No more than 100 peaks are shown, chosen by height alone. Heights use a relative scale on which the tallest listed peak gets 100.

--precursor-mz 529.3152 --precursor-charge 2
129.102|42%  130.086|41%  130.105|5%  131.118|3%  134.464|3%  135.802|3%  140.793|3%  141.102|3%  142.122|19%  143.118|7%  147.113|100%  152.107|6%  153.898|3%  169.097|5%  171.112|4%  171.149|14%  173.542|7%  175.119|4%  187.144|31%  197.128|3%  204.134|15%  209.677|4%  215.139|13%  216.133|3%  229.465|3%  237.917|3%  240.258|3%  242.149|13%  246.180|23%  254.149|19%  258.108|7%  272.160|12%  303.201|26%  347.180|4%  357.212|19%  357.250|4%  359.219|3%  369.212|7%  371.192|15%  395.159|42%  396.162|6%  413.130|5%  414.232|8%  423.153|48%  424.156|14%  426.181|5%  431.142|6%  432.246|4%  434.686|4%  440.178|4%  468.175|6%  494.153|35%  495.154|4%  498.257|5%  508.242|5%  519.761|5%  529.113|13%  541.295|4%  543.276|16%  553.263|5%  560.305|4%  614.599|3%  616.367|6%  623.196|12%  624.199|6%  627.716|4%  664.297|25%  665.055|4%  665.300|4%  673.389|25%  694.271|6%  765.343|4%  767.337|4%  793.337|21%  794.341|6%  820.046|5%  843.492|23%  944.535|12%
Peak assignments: y1 (147.113); y2 (246.180); y3 (432.246); y4 (560.305); y5 (673.389); y7 (843.492); y8 (944.535); b2 (215.139); b3 (272.160); y1-H2O (129.102); y1-NH3 (130.086); y3-H2O (414.232); y4-NH3 (543.276); b2-H2O (197.128); b3-H2O (254.149); a2 (187.144); internal ILQE[Carbamidomethyl] (541.295); y1-H2O isotope (130.105)
Likeliest peptide: LTGILQE[Carbamidomethyl]VK
Certainty: 0.75
Lower-ranked matches: other 0.25

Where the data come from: The sample was sourced from Homo sapiens. Crosslinking mass spectrometry of purified recombinant human KIF1C-GFP to probe intramolecular autoinhibitory contacts between motor domain and stalk. KIF1C was crosslinked alone at physiological salt, alone at high salt, or together with the PTPN21 FERM domain, using BS3 or EDC crosslinkers. Sample conditions: material: purified recombinant KIF1C-GFP with PTPN21 FERM domain; treatment: PTPN21 FERM domain; salt: 150 mM NaCl. Proteins were digested with trypsin. The instrument used was Orbitrap Fusion.